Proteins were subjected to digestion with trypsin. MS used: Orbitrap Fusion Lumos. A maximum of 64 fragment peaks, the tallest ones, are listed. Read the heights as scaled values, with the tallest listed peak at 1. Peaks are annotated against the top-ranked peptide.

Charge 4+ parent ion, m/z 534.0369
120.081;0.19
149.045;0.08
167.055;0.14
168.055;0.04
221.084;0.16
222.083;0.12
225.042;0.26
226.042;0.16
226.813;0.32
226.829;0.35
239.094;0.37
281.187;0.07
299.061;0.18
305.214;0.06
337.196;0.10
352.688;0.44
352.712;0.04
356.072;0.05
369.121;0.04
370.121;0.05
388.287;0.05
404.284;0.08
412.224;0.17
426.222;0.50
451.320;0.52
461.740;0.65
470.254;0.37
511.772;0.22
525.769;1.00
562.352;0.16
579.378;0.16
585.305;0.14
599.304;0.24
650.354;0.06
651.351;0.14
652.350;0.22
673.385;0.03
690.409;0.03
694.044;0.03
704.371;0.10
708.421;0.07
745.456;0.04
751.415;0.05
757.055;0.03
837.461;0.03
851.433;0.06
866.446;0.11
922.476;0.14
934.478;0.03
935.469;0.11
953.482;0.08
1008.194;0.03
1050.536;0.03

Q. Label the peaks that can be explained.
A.
ion	m/z
immonium F	120.081
whole tag	305.214
b(3)++	352.688
b(4)++	426.222
y(1)	451.320
b(5)++	461.740
b(6)++	525.769
y(2)-NH3	562.352
y(2)	579.378
b(7)++	599.304
y(3)-H2O	690.409
b(3)	704.371
y(3)	708.421
y(4)	837.461
b(4)	851.433
b(5)	922.476
b(6)	1050.536

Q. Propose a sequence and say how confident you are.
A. (tmtpro)-FHDFAQFVEEQK(tmtpro)
Assignment confidence: confident, 99%

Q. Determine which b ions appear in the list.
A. b3, b4, b5, b6 and b7.

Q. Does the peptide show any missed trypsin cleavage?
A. No.

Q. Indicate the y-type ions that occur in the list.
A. y1, y2, y3 and y4.

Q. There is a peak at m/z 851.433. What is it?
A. At m/z 851.433: b(4), corresponding to the first 4 residues (FHDF), charge 1+.